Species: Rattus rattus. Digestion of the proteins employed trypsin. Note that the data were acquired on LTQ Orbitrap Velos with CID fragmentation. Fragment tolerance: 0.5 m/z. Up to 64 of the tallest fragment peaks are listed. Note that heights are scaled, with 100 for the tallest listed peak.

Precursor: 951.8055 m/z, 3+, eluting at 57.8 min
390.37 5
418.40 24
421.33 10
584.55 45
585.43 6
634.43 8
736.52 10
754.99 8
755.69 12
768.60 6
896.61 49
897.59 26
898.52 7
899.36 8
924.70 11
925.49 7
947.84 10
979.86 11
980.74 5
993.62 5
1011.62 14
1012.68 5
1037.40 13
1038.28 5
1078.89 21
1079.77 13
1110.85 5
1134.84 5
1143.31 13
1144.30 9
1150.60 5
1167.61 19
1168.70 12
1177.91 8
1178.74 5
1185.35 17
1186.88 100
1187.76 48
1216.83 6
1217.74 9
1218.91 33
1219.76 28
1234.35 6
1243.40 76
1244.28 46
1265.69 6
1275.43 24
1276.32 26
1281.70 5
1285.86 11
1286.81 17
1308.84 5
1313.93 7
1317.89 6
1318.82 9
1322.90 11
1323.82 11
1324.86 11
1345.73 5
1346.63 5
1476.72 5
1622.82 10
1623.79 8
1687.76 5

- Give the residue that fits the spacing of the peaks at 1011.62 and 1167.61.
  It works out to 155.99, which fits arginine (R) (residue mass 156.10).

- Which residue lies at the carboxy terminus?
  Arginine [R].

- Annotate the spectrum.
  y3+ +FVR: 421.33
y6+ +FAE: 768.60
y8+ +GA: 896.61
y9+ +D: 1011.62
y10+ +R: 1167.61
y10++: 584.55
y13++ +LLD: 754.99
y18++: 1037.40
y19++ +M[Oxidation]: 1110.85
y21++ +SE: 1218.91
b1+ +[iTRAQ8plex]-I: 418.40
b3+ +SE: 634.43
b8+: 1216.83
b9+ +E: 1345.73
b14++: 979.86
y9-H2O+: 993.62
y10-NH3+: 1150.60
y11-NH3+: 1265.69
b20-H2O++: 1281.70
a1+: 390.37
y8+ isotope: 897.59
y9+ isotope: 1012.68
y10+ isotope: 1168.70

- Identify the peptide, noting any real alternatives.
  * [iTRAQ8plex]-ISEM[Oxidation]GSYQELLDRDGAFAEFVR 0.99

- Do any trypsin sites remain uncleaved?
  1 skipped, after R13.

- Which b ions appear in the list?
  b1, b3, b8, b9 and b14.

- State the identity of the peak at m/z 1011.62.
  m/z 1011.62 = y9+; the last 9 residues (DGAFAEFVR), charge 1+.